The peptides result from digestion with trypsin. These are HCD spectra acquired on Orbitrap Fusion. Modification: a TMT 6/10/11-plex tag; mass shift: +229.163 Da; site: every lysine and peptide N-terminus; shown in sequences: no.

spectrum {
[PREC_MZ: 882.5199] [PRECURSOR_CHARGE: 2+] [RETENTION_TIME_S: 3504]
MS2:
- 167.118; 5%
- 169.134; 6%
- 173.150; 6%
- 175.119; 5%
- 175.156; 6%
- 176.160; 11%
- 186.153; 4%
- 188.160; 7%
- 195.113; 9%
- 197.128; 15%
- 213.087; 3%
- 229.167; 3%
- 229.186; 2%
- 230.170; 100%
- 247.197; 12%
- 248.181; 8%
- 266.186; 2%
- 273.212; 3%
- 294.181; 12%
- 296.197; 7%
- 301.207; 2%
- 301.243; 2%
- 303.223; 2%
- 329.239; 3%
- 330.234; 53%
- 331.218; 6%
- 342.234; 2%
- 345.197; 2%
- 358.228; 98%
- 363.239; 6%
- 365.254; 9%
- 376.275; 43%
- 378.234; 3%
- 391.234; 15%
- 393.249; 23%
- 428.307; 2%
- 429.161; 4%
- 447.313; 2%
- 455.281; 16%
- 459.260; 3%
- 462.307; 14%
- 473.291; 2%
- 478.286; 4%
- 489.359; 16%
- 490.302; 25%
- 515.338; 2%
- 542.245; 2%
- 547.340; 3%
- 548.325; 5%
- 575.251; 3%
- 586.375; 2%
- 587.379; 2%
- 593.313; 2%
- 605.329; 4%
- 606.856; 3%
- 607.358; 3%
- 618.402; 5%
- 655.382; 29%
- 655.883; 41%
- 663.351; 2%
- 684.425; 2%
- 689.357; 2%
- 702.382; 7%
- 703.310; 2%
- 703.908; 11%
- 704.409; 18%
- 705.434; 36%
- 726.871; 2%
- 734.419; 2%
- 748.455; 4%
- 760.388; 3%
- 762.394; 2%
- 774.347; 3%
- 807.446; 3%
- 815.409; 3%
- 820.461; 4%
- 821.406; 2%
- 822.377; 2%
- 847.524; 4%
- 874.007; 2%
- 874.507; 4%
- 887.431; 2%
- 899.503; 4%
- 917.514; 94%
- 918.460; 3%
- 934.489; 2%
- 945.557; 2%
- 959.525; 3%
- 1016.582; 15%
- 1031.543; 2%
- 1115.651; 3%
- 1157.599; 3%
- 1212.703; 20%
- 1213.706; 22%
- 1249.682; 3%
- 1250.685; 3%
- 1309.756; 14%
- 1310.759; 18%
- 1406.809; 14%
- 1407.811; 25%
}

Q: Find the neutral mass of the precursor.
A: Subtract 1.00728 from the m/z and multiply the result by 2: 1763.025 Da.

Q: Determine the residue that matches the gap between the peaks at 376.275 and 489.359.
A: The difference is 113.084, which corresponds to leucine or isoleucine (L/I), residue mass 113.084.

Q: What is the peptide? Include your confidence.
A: QPPPVVPDSEIK
Conf.: 99%

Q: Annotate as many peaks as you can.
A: {"int PP-CO": 167.118, "int PV-CO": 169.134, "int PP": 195.113, "int PV": 197.128, "int PD": 213.087, "cleaved tag": 230.170, "int PPV": 294.181, "int PVV": 296.197, "a1": 330.234, "b1": 358.228, "y1": 376.275, "int PPPV": 391.234, "int PPVV": 393.249, "int PDSE": 429.161, "b2": 455.281, "y6 2+": 459.260, "y2": 489.359, "int PPPVV": 490.302, "int PDSEI": 542.245, "int PPVVPD": 605.329, "y9 2+": 606.856, "y9 2+ isotope": 607.358, "y3": 618.402, "y10 2+": 655.382, "y10 2+ isotope": 655.883, "y11 2+": 703.908, "y11 2+ isotope": 704.409, "y4": 705.434, "b5": 748.455, "y5": 820.461, "b6": 847.524, "p-NH3 2+": 874.007, "p-NH3 2+ isotope": 874.507, "y6-H2O": 899.503, "y6": 917.514, "y7": 1016.582, "y8": 1115.651, "y9": 1212.703, "y9 isotope": 1213.706, "y10": 1309.756, "y10 isotope": 1310.759, "y11": 1406.809}

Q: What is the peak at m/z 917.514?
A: You are looking at y6 at m/z 917.514, which corresponds to the last 6 residues (PDSEIK), charge 1+.

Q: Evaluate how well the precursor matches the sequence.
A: The calculated m/z comes out at 882.5190, for an error of +1.0 ppm.

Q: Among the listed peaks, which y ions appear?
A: y1, y2, y3, y4, y5, y6, y7, y8, y9, y10 and y11.